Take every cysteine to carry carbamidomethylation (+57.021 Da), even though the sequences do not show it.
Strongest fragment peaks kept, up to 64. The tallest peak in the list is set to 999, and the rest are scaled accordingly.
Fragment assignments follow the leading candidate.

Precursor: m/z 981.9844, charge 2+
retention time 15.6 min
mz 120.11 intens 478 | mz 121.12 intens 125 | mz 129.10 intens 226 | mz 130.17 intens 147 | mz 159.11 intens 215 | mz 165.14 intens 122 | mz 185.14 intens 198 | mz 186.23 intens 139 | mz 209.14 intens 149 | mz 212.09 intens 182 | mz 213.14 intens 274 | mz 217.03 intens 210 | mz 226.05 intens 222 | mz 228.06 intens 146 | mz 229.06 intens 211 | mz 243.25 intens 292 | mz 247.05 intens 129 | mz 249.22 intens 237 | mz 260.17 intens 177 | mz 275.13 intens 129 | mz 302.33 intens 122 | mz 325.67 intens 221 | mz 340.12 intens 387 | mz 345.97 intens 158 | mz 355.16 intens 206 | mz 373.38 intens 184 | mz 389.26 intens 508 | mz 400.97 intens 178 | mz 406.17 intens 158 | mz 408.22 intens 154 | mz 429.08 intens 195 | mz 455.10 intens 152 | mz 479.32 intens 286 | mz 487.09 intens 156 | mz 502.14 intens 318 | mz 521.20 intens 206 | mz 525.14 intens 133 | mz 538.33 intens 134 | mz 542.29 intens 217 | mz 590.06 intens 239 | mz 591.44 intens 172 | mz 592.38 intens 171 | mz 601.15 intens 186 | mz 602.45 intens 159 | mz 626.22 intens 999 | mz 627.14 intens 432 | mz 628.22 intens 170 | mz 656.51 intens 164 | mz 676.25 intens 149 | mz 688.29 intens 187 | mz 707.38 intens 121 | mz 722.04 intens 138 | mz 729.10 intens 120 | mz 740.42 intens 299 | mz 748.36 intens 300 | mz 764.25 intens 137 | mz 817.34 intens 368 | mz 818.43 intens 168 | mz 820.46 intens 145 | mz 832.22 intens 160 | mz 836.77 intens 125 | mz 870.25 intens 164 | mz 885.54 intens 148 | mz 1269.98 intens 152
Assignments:
  129.10 y1-H2O
  159.11 imm. W
  213.14 a2
  275.13 y2
  340.12 b3
  389.26 y3
  455.10 b4
  502.14 y4
  626.22 b6
  627.14 b6 isotope
  688.29 y5
  817.34 y6
  818.43 y6 isotope
  870.25 b8
Peptide call: [-17.0265]-QEVDNGMLYLEWINKK (confidence 99%)
Precursor mass error: -0.7 ppm | Share of listed intensity explained: 33% | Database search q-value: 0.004

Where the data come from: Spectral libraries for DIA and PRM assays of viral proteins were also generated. The proteins were cleaved with trypsin. Data were collected on Orbitrap Fusion Lumos. Fragment masses are of low resolution, good to about 0.5 m/z.